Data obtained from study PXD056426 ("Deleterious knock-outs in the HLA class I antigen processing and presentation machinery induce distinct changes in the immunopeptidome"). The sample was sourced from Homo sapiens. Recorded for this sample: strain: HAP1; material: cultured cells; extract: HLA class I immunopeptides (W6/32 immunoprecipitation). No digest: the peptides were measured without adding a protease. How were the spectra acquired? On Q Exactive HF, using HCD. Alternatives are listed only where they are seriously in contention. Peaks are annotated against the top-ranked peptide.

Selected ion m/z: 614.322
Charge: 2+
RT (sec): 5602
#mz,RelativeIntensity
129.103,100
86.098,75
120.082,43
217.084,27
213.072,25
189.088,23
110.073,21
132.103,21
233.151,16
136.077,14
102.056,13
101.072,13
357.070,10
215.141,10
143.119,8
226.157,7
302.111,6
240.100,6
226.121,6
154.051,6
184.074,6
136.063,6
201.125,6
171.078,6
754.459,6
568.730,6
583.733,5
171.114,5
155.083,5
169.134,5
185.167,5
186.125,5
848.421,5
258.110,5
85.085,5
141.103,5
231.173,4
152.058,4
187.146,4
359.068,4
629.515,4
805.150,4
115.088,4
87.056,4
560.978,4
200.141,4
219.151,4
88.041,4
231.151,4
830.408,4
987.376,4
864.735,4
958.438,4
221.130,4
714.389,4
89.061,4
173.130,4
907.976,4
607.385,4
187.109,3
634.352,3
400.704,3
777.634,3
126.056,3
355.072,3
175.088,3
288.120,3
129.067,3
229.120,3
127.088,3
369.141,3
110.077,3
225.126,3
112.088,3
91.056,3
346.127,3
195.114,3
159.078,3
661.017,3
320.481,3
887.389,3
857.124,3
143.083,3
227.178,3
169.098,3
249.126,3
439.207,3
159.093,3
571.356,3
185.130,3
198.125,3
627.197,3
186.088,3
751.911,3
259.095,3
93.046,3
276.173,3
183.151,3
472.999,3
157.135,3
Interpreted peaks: y_1 132.103, y_2 233.151, y_5 607.385, y_6 754.459, b_2 217.084, b_3 346.127, b_7 848.421, y_2-H2O 215.141, b_7-H2O 830.408, a_2 189.088, Imm-L/I 86.098, Imm-Q 101.072, Imm-E 102.056, Imm-F 120.082
Assignment: SEEQFKVFTL, 99%
Modifications: none | Formula: C57H86N12O18 | Share of listed intensity explained: 35% | Bonds covered: 7 of 9 | Residues whose order the peaks leave open: S1-E2, K6-V7